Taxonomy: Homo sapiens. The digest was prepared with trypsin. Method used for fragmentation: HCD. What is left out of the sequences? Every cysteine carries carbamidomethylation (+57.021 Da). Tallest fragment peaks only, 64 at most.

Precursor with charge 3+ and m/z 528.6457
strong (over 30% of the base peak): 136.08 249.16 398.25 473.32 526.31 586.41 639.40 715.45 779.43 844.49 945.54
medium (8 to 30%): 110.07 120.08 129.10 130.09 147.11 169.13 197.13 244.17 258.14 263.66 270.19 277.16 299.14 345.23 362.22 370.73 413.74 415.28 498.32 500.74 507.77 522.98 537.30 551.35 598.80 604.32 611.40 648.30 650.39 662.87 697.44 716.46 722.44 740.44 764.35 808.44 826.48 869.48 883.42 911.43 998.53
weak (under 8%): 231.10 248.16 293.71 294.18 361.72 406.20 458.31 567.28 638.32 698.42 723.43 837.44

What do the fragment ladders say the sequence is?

The precursor ion at m/z 528.6457 carries charge 3+, so its neutral mass is 1582.915 Da.

y ions: C-terminus first, starting mass water plus a proton (19.018):
y1 147.11: +128.09 = K
y ion 473.32: +326.21 = a gap, left open
y ion 586.41: +113.09 = L/I
y ion 715.45: +129.04 = E
y ion 844.49: +129.04 = E
y ion 945.54: +101.05 = T
From the last y ion up to MH+: 638.38 = a gap, left open

The b series goes from the N-terminus, and its starting value is a proton (1.007):
b2 270.19: +269.18 = possibly L/I + R
b3 398.25: +128.06 = Q
b4 526.31: +128.06 = Q
b5 639.40: +113.09 = L/I
b6 740.44: +101.04 = T
b7 869.48: +129.04 = E
b8 998.53: +129.05 = E

Sequence with mass gaps: [gap 269.18]QQLTEEL[gap 326.21]K. Mass does not tell L from I, so L stands for either.

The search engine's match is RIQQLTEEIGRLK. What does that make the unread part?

269.18: RI, 269.185 by calculation
326.21: GRL, 326.207 by calculation
Its calculated mass is 1582.915 Da, and the precursor gives 1582.915.

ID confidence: 0.99
Fragment matches: 526.31 b4; 844.49 y7; 473.32 y4; 715.45 y6; 945.54 y8; 586.41 y5; 639.40 b5; 398.25 b3; 869.48 b7; 998.53 b8; 129.10 y1-H2O; 740.44 b6; 370.73 b6++; 147.11 y1; 611.40 a5; 722.44 b6-H2O; 130.09 y1-NH3; 697.44 y6-H2O; 826.48 y7-H2O; 522.98 parent-NH3+++; 263.66 b4++; 662.87 b11++; 498.32 a4; 413.74 y7-H2O++; 270.19 b2; 231.10 int. TE; 698.42 y6-NH3; 293.71 y5++; 361.72 b6-H2O++